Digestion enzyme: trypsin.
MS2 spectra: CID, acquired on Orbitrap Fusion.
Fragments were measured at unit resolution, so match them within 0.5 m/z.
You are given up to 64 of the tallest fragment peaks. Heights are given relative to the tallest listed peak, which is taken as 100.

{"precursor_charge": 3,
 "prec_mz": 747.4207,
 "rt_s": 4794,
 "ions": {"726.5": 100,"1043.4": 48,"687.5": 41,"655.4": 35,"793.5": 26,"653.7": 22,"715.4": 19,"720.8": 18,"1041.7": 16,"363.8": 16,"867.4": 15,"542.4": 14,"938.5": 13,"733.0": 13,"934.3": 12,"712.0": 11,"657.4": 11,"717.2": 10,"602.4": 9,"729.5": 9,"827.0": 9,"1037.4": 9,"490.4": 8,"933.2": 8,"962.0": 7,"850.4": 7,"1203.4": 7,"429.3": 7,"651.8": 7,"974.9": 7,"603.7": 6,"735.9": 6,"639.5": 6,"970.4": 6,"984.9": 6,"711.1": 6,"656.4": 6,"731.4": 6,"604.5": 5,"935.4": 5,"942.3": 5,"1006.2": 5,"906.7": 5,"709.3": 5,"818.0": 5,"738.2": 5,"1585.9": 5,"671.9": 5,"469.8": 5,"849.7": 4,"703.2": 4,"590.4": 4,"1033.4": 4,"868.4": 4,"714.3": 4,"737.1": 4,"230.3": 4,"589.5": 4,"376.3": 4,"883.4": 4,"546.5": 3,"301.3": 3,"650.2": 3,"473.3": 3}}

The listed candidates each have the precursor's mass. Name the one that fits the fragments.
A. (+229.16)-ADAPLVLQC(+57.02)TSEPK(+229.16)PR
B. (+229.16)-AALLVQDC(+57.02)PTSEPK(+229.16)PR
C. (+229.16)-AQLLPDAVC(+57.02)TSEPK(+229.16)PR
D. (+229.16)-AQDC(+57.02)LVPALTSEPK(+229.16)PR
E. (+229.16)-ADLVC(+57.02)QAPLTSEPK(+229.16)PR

Option C. Totals of matched b and y ions: 11 for A, 9 for B, 22 for C, 11 for D and 8 for E.

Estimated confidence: 0.99
What each peak is: 301.3 b1 | 363.8 y4^2 | 429.3 b2 | 542.4 b3 | 590.4 b9-H2O^2 | 602.4 y8^2 | 651.8 y9^2 | 655.4 b4 | 656.4 b4 iso1 | 687.5 y10^2 | 709.3 y4-NH3 | 726.5 y4 | 735.9 y11-H2O^2 | 793.5 y12^2 | 867.4 b6 | 868.4 b6 iso1 | 906.7 y14^2 | 938.5 b7 | 942.3 y6 | 970.4 y15^2 | 1033.4 b15^2 | 1037.4 b8 | 1043.4 y7 | 1203.4 y8 | 1585.9 y12